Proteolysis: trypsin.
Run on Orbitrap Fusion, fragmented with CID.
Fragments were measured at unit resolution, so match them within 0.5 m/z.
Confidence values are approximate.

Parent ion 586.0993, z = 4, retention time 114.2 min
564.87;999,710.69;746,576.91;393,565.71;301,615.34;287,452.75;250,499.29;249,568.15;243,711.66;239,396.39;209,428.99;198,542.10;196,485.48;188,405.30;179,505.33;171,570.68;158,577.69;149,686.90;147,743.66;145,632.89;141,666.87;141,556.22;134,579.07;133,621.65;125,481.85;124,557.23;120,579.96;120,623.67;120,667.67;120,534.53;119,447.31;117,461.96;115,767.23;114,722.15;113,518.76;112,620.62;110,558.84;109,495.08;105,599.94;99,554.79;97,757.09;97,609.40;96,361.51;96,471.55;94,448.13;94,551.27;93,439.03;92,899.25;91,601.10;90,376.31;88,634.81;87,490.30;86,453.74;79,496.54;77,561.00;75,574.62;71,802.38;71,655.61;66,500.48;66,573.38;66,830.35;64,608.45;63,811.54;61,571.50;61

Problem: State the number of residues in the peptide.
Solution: 17 amino acid residues.

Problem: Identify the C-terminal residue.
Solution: R = arginine.

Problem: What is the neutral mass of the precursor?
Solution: From (m/z − 1.00728) × 4 we get 2340.368 Da.

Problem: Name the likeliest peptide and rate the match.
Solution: (tmt)-HGLANSISSYLIK(tmt)PVQR
Estimated probability: 99%

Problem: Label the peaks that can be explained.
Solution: 405.30 = b6++ | 461.96 = b7++ | 499.29 = y4 | 500.48 = y4 isotope | 505.33 = b8++ | 608.45 = b4 | 623.67 = y8++ | 666.87 = y9++ | 686.90 = b11++ | 710.69 = y10++ | 743.66 = b12++ | 767.23 = y11++

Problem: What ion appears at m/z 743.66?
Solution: Ion b12++ is the peak at m/z 743.66: the first 12 residues (HGLANSISSYLI), charge 2+.

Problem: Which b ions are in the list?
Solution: b4, b6, b7, b8, b11 and b12.